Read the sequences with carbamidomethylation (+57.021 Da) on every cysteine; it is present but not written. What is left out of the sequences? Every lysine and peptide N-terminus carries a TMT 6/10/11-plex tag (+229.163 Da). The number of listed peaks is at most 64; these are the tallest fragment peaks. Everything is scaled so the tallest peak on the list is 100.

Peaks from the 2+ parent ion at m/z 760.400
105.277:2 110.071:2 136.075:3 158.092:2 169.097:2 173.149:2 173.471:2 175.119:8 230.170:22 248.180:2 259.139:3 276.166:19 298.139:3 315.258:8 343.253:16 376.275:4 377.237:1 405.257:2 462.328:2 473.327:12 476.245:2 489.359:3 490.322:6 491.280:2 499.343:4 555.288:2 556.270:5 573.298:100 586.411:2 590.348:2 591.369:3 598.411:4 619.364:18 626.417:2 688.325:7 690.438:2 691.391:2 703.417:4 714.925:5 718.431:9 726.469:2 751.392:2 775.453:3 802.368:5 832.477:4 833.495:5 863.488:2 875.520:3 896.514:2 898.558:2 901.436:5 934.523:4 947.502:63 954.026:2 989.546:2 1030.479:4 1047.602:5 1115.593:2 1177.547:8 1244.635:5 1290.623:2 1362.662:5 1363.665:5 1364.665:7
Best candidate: LFEVGGDPAETR
How sure: 0.99
Other contenders: none
Elemental formula: C64[13C]4H107N16[15N]O22; Matched intensity: 75%; Bond coverage: 11 of 11; Species: Chaetomium thermophilum; Order not shown by the fragments: none
Identified fragments:
158.09  y1-NH3
169.10  int(PA)
175.12  y1
230.17  whole tag
259.14  y2-NH3
276.17  y2
298.14  int(PAE)
315.26  a1
343.25  b1
462.33  a2
476.25  y4
490.32  b2
555.29  y5-H2O
556.27  y5-NH3
573.30  y5
591.37  a3
619.36  b3
688.33  y6
690.44  a4
718.43  b4
751.39  precursor-H2O++
775.45  b5
802.37  y8
832.48  b6
901.44  y9
947.50  b7
1030.48  y10
1115.59  b9
1177.55  y11
1244.64  b10

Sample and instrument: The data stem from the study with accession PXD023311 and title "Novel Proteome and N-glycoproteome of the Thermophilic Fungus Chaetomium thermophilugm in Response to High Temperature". The sample was sourced from Thermochaetoides thermophila. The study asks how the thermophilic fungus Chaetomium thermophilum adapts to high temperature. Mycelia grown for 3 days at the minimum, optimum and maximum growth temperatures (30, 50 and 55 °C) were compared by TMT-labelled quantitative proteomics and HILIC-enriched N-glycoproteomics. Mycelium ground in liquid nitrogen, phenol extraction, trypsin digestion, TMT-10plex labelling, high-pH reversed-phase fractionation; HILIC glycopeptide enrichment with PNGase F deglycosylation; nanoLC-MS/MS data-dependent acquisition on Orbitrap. Recorded for this sample: strain: CGMCC 3.17990; material: mycelium; medium: CCM medium; time: 3 days growth; temperature: 30, 50 and 55 °C mixed in one TMT set; fraction: 8. Protease: trypsin. Instrument used: Q Exactive Plus. Fragmentation used: HCD.